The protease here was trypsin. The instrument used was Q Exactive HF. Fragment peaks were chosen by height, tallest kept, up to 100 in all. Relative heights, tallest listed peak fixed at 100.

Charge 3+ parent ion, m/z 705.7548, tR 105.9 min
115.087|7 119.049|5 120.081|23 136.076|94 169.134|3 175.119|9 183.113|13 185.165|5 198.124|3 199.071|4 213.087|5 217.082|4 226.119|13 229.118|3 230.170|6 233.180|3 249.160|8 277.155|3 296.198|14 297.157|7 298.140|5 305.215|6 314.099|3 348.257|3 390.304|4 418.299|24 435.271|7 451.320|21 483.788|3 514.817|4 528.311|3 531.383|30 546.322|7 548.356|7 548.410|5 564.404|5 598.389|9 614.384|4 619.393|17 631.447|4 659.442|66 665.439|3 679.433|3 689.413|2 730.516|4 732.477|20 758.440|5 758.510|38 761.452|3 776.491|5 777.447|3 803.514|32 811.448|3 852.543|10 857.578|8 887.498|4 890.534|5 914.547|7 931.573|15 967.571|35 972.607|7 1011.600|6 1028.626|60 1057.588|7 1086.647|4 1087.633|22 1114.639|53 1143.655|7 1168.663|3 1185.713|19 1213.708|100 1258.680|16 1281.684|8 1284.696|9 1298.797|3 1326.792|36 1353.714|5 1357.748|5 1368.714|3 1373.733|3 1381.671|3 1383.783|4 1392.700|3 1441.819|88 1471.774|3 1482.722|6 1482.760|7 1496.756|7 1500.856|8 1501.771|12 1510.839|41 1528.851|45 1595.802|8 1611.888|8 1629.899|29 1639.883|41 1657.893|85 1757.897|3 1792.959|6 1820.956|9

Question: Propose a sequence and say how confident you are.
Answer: (tmtpro)-LLQVVDDPQALAIFLR, probability 0.99

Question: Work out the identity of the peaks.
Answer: 120.081 -> immonium F, 175.119 -> y1+, 297.157 -> int PQA, 305.215 -> tag ion, 390.304 -> a1+, 418.299 -> b1+, 435.271 -> y3+, 514.817 -> y9++, 531.383 -> b2+, 548.356 -> y4+, 619.393 -> y5+, 631.447 -> a3+, 659.442 -> b3+, 730.516 -> a4+, 732.477 -> y6+, 758.510 -> b4+, 803.514 -> y7+, 857.578 -> b5+, 914.547 -> y8-NH3+, 931.573 -> y8+, 972.607 -> b6+, 1011.600 -> y9-NH3+, 1028.626 -> y9+, 1087.633 -> b7+, 1143.655 -> y10+, 1258.680 -> y11+, 1357.748 -> y12+, 1383.783 -> b10+

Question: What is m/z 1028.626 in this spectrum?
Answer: mz=1028.626; ion=y9+; description=the last 9 residues (PQALAIFLR), charge 1+

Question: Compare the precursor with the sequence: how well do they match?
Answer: Expected m/z 705.7547; deviation +0.1 ppm.

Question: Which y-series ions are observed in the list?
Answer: y1, y3, y4, y5, y6, y7, y8, y9, y10, y11 and y12.